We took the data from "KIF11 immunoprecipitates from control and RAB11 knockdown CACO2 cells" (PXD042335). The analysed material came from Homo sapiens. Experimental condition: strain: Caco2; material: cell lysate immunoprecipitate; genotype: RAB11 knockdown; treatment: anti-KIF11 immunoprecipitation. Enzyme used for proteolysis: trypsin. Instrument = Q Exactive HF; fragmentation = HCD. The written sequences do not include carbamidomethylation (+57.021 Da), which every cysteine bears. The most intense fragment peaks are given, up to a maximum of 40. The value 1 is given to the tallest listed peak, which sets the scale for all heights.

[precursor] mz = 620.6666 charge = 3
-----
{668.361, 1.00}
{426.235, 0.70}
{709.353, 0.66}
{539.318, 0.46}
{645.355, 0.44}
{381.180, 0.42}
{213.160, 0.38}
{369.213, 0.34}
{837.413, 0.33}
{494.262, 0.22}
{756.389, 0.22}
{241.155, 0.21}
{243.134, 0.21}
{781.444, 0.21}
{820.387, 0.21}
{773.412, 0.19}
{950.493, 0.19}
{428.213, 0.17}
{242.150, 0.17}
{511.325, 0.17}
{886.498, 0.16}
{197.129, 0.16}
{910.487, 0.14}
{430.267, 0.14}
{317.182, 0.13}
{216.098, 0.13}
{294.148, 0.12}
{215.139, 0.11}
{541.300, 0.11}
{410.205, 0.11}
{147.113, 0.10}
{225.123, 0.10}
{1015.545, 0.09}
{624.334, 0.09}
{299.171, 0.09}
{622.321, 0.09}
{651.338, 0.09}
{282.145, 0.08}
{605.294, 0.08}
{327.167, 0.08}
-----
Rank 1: (fo)-VLQGLEIELQSQLSM(ox)K (confidence 90%)
Modified residues: formylation on the N-terminus and oxidation on M15
Monoisotopic mass: 1858.9710 Da
Precursor mass error: +3.7 ppm
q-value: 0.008
Species: Homo sapiens
Precursor neutral mass: 1858.978 Da
Residues the ladder does not order: V1-L2
Fragment matches: y1 147.113, a2 213.160, int. LE-CO 215.139, int. QS 216.098, int. LE-H2O 225.123, b2 241.155, int. LQ 242.150, int. LE 243.134, y2 294.148, int. LQG 299.171, y3-CH4SO 317.182, b3 369.213, y3 381.180, y7-H2O 2+ 410.205, b4 426.235, int. QGLE 428.213, y4-CH4SO 430.267, y4 494.262, a5 511.325, b5 539.318, y5-NH3 605.294, y5 622.321, y6-CH4SO 645.355, b6-NH3 651.338, b6 668.361, y6 709.353, y7-CH4SO 773.412, b7 781.444, y7-NH3 820.387, y7 837.413, y8-CH4SO 886.498, b8 910.487, y8 950.493, y9-CH4SO 1015.545